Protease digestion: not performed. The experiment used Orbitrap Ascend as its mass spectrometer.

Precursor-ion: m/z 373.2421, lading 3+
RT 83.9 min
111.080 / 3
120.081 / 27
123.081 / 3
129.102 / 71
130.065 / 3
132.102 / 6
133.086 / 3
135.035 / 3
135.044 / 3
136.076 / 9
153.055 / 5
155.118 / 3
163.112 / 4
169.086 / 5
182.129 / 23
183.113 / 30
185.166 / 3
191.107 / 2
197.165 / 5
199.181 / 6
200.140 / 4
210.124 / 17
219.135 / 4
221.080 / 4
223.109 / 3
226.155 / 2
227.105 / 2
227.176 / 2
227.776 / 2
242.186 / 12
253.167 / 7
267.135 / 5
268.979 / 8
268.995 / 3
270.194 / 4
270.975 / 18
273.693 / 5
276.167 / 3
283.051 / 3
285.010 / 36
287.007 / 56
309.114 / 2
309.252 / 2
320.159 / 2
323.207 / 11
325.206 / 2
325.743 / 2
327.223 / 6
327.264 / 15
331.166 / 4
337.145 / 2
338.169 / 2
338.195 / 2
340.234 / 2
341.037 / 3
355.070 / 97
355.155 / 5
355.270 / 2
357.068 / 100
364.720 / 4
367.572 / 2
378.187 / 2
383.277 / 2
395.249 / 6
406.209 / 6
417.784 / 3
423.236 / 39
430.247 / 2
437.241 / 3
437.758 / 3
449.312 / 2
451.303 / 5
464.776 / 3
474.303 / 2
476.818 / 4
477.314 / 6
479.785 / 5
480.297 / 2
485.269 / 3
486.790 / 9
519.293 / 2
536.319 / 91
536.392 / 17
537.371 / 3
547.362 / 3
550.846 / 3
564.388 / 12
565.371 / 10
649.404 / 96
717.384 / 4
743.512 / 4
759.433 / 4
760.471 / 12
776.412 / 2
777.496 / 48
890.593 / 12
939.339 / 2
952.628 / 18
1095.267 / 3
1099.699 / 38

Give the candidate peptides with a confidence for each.
QVLKLLRTF - high, 99%

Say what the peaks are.
Imm-F 120.081; a2 200.140; b2-H2O 210.124; b4-H2O++ 226.155; y2 267.135; b3-H2O 323.207; y5++ 325.206; int. LKL 355.270; int. LLR 383.277; y3-NH3 406.209; b7-NH3++ 417.784; y3 423.236; b4-H2O 451.303; b8++ 476.818; y4-NH3 519.293; y4 536.319; b5-H2O 564.388; b5-NH3 565.371; y5 649.404; y6-NH3 760.471; y6 777.496; y7 890.593; b8 952.628

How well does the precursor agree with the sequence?
Calculated m/z 373.2412 implies an error of +2.3 ppm.